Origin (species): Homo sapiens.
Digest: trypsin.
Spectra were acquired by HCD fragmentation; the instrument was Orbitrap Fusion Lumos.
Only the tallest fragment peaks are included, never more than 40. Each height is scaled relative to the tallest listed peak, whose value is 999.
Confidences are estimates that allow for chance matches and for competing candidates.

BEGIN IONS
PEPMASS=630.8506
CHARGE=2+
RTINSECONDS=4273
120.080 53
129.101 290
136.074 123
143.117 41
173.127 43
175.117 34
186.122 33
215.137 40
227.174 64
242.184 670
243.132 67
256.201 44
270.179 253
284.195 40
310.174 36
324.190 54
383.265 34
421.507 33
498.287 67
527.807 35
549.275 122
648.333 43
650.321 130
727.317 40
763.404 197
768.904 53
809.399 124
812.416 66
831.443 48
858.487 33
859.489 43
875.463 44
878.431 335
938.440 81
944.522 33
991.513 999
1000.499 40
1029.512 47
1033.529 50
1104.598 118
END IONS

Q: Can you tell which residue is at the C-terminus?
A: R, that is, arginine.

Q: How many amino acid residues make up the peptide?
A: 10 residues long.

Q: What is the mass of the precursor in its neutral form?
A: It is 1259.687 Da, since (m/z − 1.00728) × 2 gives that value.

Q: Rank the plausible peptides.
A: [+57.0215]-VILDLTPNYR
Posterior probability: 0.85
Other candidates: something else (0.15)

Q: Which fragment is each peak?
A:
- 175.117: y(1)
- 549.275: y(4)
- 650.321: y(5)
- 763.404: y(6)
- 878.431: y(7)
- 991.513: y(8)
- 1104.598: y(9)
- 270.179: b(2)
- 383.265: b(3)
- 498.287: b(4)
- 129.101: a(1)
- 242.184: a(2)
- 215.137: internal-LT
- 227.174: internal-IL
- 136.074: immonium Y